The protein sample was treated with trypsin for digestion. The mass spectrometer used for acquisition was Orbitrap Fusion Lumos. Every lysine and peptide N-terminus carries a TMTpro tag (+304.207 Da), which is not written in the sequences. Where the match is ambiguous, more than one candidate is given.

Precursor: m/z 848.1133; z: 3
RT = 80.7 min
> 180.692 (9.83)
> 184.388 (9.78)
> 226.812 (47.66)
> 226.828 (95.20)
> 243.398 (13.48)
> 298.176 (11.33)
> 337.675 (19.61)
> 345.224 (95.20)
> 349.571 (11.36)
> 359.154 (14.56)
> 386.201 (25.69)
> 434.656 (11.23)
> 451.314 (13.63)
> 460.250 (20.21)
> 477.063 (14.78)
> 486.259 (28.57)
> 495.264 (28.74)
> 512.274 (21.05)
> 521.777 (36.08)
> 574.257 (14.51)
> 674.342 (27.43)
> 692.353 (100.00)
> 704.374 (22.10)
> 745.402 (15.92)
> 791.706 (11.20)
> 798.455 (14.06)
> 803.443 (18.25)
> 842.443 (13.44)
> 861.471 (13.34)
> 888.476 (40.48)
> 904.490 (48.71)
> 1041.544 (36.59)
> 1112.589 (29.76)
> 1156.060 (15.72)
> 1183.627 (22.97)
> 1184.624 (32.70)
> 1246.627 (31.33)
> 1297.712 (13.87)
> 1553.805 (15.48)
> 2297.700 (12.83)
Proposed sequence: ADNSPVTAADIAAHTVIMDGLR (99%)
Modifications: only the fixed ones
Calculated monoisotopic mass: 2541.3182 Da
Matched intensity: 57%
Bonds covered: 13 of 21
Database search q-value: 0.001
Precursor neutral mass: 2541.318 Da
Ions assigned:
298.176 int. PVT
345.224 y3
359.154 int. TAAD
460.250 y4
512.274 y9-H2O 2+
574.257 y5-NH3
674.342 b4-H2O
692.353 b4
704.374 y6
803.443 y7
842.443 precursor-NH3 3+
888.476 b6
904.490 y8
1041.544 y9
1112.589 y10
1183.627 y11
1184.624 b21 2+
1246.627 b10
1553.805 y15